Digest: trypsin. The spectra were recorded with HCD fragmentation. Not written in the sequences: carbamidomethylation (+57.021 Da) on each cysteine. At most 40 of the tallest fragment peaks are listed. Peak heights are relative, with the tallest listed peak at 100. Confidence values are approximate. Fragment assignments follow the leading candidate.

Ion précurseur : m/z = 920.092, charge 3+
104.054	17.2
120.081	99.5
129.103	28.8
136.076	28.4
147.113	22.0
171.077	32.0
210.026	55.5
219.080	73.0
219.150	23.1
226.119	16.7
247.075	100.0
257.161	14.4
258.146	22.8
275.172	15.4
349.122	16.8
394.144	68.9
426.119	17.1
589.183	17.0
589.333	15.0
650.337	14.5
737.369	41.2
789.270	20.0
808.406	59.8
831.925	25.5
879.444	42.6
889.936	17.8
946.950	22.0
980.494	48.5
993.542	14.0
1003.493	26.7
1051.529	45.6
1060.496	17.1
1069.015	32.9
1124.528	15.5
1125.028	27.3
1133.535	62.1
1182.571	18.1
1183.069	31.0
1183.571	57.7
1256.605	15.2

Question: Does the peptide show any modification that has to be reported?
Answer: No reportable modification.

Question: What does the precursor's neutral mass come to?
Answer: A neutral mass of 2757.254 Da follows from (m/z − 1.00728) × 3.

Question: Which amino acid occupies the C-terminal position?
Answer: That is lysine (K).

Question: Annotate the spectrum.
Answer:
  147.113 y1 +K
  275.172 y2 +Q
  589.333 y5 +NSI
  993.542 y8 +YQI
  831.925 y13++
  946.950 y15++ +DD
  1003.493 y16++ +L
  1069.015 y17++ +M
  1133.535 y18++ +E
  1183.069 y19++ +V
  1256.605 y20++ +F
  247.075 b2 +DM
  394.144 b3 +F
  129.103 y1-H2O
  257.161 y2-H2O
  258.146 y2-NH3
  1060.496 y17-NH3++
  1124.528 y18-H2O++
  1125.028 y18-NH3++
  219.080 a2
  104.054 imm. M
  120.081 imm. F
  136.076 imm. Y
  1183.571 y19++ iso1

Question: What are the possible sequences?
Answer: DMFVEMLDDFRDNHYQINSIQK, 99%

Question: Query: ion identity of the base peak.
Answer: The ion observed at m/z 247.075 is b2. It represents the first 2 residues (DM), charge 1+.

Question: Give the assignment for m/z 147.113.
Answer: Identity of m/z 147.113: y1 - the last residue (K), charge 1+.